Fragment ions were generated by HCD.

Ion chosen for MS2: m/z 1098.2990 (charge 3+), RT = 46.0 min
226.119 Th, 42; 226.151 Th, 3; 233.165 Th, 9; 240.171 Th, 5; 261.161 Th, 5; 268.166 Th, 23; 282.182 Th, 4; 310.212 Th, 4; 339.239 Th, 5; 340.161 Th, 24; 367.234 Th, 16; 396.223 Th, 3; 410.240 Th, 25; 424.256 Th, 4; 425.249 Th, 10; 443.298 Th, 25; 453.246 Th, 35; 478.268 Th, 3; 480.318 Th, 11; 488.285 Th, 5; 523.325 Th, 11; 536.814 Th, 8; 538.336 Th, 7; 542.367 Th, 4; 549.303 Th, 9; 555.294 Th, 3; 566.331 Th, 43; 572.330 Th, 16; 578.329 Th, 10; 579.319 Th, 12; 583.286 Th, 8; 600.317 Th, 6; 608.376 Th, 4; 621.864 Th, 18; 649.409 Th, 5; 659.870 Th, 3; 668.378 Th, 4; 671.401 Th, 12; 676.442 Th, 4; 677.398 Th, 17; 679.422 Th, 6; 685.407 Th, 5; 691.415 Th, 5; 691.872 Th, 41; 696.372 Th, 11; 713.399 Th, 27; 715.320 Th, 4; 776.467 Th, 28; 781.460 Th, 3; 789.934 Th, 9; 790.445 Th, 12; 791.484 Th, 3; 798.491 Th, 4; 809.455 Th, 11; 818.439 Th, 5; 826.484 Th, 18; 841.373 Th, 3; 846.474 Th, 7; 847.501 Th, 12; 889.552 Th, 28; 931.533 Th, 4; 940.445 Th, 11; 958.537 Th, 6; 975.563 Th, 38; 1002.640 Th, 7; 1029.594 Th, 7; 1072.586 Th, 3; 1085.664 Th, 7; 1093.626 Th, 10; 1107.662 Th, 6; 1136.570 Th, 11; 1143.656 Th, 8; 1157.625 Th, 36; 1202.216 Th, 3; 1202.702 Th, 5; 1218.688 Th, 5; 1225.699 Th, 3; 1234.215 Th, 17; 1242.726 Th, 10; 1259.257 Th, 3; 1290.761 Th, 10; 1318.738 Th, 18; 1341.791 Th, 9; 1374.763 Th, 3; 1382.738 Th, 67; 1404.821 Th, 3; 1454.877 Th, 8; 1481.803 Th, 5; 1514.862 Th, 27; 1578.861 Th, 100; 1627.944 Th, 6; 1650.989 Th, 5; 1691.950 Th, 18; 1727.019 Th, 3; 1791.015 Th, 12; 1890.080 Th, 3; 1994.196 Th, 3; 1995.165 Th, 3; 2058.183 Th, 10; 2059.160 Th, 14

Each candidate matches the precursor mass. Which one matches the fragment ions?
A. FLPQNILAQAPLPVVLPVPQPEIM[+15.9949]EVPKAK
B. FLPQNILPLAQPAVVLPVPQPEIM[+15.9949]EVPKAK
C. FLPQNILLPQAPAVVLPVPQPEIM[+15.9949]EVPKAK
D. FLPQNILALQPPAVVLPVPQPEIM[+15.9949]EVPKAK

B; FLPQNILPLAQPAVVLPVPQPEIM[+15.9949]EVPKAK.

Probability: 0.99
Assignments:
1578.861: y14
1382.738: y12
566.331: internal PQNIL
226.119: internal PQ
691.872: y12^2+
1157.625: y10
453.246: internal LPQN
1514.862: y14-64
713.399: b6
443.298: y4
410.240: internal PLAQ
340.161: internal PQN
268.166: internal PAV
826.484: b7
1691.950: y15
1318.738: y12-64
1234.215: y23^2+
367.234: internal PAVV
579.319: y10^2+
1791.015: y16
671.401: y6
809.455: b7-17
696.372: b6-17
480.318: internal PAVVL
578.329: internal PLAQPA
2058.183: y19
1093.626: y20^2+
1290.761: y24^2+
233.165: a2
789.934: y14^2+
583.286: b5-17
846.474: y15^2+
1029.594: y19^2+
600.317: b5
1627.944: y15-64
1107.662: b10
261.161: b2
1481.803: y13
685.407: a6
818.439: y7
1218.688: b11-17
282.182: internal PLA
310.212: internal VLP
931.533: y8
798.491: a7
542.367: y5
659.870: y12-64^2+
1202.216: y23-64^2+
1890.080: y17
1727.019: y16-64
396.223: internal QPAV
1225.699: y23-17^2+